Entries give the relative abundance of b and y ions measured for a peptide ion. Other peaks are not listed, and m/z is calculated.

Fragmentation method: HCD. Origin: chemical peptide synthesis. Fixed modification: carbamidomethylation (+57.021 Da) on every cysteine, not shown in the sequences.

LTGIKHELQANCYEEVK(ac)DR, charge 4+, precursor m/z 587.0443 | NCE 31
175.119;170 "y1"
215.139;180 "b2"
272.160;30 "b3"
280.164;90 "y4++"
290.146;230 "y2"
385.245;20 "b4"
402.559;130 "b11+++"
455.903;70 "b12+++"
460.251;679 "y3"
510.795;120 "b9++"
546.314;190 "b10++"
559.320;649 "y4"
603.336;500 "b11++"
683.351;539 "b12++"
688.362;999 "y5"
764.882;60 "b13++"
817.405;779 "y6"
829.404;120 "b14++"
892.525;70 "b8"
893.925;70 "b15++"
980.468;70 "y7"
1020.584;60 "b9"
1205.664;20 "b11"

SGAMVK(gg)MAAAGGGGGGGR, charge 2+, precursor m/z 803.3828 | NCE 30
145.061;20 "b2"
175.119;20 "y1"
216.098;250 "b3"
232.140;10 "y2"
289.162;20 "y3"
346.183;20 "y4"
347.138;330 "b4"
403.205;30 "y5"
446.207;170 "b5"
460.226;40 "y6"
517.248;90 "y7"
574.269;460 "y8"
580.783;170 "y13++"
630.317;160 "y14++"
645.306;519 "y9"
688.345;190 "b6"
695.838;80 "y15++"
716.343;509 "y10"
731.356;40 "y16++"
787.381;829 "y11"
819.385;80 "b7"
890.422;100 "b8"
918.421;999 "y12"
961.459;80 "b9"
1089.518;30 "b11"
1160.559;699 "y13"
1259.627;150 "y14"
1390.668;20 "y15"

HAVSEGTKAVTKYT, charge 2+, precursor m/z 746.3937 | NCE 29
209.103;849 "b2"
283.129;70 "y2"
308.172;290 "b3"
395.204;70 "b4"
411.224;150 "y3"
441.227;60 "b9++"
490.762;50 "b10++"
512.271;130 "y4"
524.246;100 "b5"
541.285;40 "b11++"
581.268;20 "b6"
605.333;639 "b12++"
611.340;30 "y5"
642.346;30 "y12++"
677.864;360 "y13++"
682.315;40 "b7"
682.377;30 "y6"
686.865;999 "b13++"
810.410;70 "b8"
881.448;50 "b9"
911.520;20 "y8"
968.541;60 "y9"
980.516;180 "b10"
1081.564;90 "b11"
1097.584;30 "y10"
1184.616;180 "y11"
1209.659;40 "b12"
1283.684;230 "y12"
1354.721;70 "y13"

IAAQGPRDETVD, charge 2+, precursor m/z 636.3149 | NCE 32
134.045;320 "y1"
185.128;939 "b2"
233.113;270 "y2"
256.166;200 "b3"
469.738;140 "b9++"
520.262;210 "b10++"
831.384;290 "y7"
888.406;879 "y8"
938.469;190 "b9"
1016.464;290 "y9"
1039.517;999 "b10"
1087.501;849 "y10"
1158.539;420 "y11"

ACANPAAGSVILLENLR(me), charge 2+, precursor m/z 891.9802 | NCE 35
189.135;250 "y1"
232.075;509 "b2"
303.112;230 "b3"
416.262;160 "y3"
417.155;130 "b4"
545.304;150 "y4"
656.282;60 "b7"
658.388;220 "y5"
771.472;260 "y6"
884.556;450 "y7"
983.625;220 "y8"
1070.657;190 "y9"
1127.678;879 "y10"
1198.715;689 "y11"
1269.753;260 "y12"
1366.805;999 "y13"
1551.885;40 "y15"

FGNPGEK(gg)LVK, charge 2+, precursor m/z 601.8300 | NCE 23
147.113;160 "y1"
205.097;130 "b2"
246.181;70 "y2"
319.140;519 "b3"
359.265;30 "y3"
416.193;20 "b4"
442.764;569 "y7++"
473.214;10 "b5"
499.785;460 "y8++"
528.296;140 "y9++"
730.446;30 "y5"
787.467;110 "y6"
844.395;20 "b7"
884.520;999 "y7"
957.479;60 "b8"
998.563;50 "y8"
1055.584;50 "y9"
1056.547;160 "b9"

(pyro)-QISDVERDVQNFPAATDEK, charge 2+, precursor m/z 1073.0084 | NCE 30
147.113;160 "y1"
225.123;10 "b2"
276.155;529 "y2"
312.155;20 "b3"
391.182;230 "y3"
427.182;70 "b4"
492.230;400 "y4"
513.249;20 "b9++"
526.251;60 "b5"
563.267;310 "y5"
577.278;20 "b10++"
634.304;160 "y6"
655.293;20 "b6"
707.833;110 "b12++"
731.357;999 "y7"
745.865;100 "y13++"
810.387;30 "y14++"
811.394;60 "b7"
859.921;280 "y15++"
878.425;180 "y8"
917.434;20 "y16++"
926.421;170 "b8"
960.950;30 "y17++"
992.468;130 "y9"
1025.490;180 "b9"
1120.527;50 "y10"
1153.548;220 "b10"
1219.595;60 "y11"
1267.591;280 "b11"
1334.622;20 "y12"
1414.660;639 "b12"
1490.723;10 "y13"
1511.713;20 "b13"
1582.750;140 "b14"
1653.787;140 "b15"
1754.834;60 "b16"
1869.861;210 "b17"
1998.904;40 "b18"

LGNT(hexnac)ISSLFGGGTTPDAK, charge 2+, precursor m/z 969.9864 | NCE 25
147.113;40 "y1"
218.150;120 "y2"
285.156;80 "b3"
430.230;519 "y4"
531.277;90 "y5"
632.325;30 "y6"
689.346;100 "y7"
746.368;190 "y8"
803.389;649 "y9"
950.458;769 "y10"
1063.542;200 "y11"
1150.574;330 "y12"
1237.606;999 "y13"
1307.648;30 "b12"
1350.690;160 "y14"

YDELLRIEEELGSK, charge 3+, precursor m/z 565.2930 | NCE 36
147.113;320 "y1"
234.145;360 "y2"
279.098;390 "b2"
291.166;529 "y3"
404.250;340 "y4"
408.140;120 "b3"
530.785;120 "y9++"
533.293;100 "y5"
587.327;340 "y10++"
643.869;370 "y11++"
662.336;100 "y6"
708.391;789 "y12++"
765.904;999 "y13++"
774.383;10 "b13++"
790.409;20 "b6"
791.378;80 "y7"
904.462;80 "y8"
1060.563;20 "y9"
1173.647;10 "y10"